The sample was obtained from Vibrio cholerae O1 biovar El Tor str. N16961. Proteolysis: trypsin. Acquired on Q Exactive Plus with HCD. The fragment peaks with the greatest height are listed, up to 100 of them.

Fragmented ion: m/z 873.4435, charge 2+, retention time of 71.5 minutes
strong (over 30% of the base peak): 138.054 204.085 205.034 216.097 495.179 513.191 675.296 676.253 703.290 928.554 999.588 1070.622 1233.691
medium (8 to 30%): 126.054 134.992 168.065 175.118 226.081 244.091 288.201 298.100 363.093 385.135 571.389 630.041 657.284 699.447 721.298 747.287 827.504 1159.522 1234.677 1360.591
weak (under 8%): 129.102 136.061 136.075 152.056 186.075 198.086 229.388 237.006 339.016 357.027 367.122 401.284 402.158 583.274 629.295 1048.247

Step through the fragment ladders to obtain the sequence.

With a charge of 2+, the precursor at m/z 873.4435 amounts to 1744.872 Da as a neutral molecule.

Take water plus a proton (19.018) as the start and read the y series from the C-terminus:
y1 175.118: +156.100 = R
y2 288.201: +113.083 = L/I
y3 401.284: +113.083 = L/I
y5 571.389: +170.105 = perhaps A + V, or G + L/I (order unknown)
y6 699.447: +128.058 = Q
y7 827.504: +128.057 = Q
y8 928.554: +101.050 = T
y9 999.588: +71.034 = A
y10 1070.622: +71.034 = A
y11 1233.691: +163.069 = Y
Beyond the last y ion, up to the whole peptide (MH+): 512.19 = a gap of unknown composition

We read the b series from the N-terminus, starting from a proton (1.007):
b(n) 298.100: +297.093 = a gap of unknown composition
b(n) 385.135: +87.035 = S
b(n) 513.191: +128.056 = Q
b(n) 676.253: +163.062 = Y
b(n) 747.287: +71.034 = A

Together the steps give <gap 297.093>SQYAATQQ<gap 170.105>LLR, with each open stretch written as its mass. Mass does not tell L from I, so L stands for either.

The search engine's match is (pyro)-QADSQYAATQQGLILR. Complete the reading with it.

The gap of 297.093 is (pyro)-QAD, calculated 297.096.
The gap of 170.105 is GL, calculated 170.106.
Total: 1744.874 Da calculated, 1744.872 Da from the precursor.

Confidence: 99%
Marked peaks: y1 (175.118), y2 (288.201), y3 (401.284), y5 (571.389), y6 (699.447), y7 (827.504), y8 (928.554), y9 (999.588), y10 (1070.622), y11 (1233.691), b3 (298.100), b4 (385.135), b5 (513.191), b6 (676.253), b7 (747.287), b4-H2O (367.122), b5-H2O (495.179), internal SQ-H2O (198.086), internal SQ (216.097), internal ADSQ (402.158), immonium Y (136.075)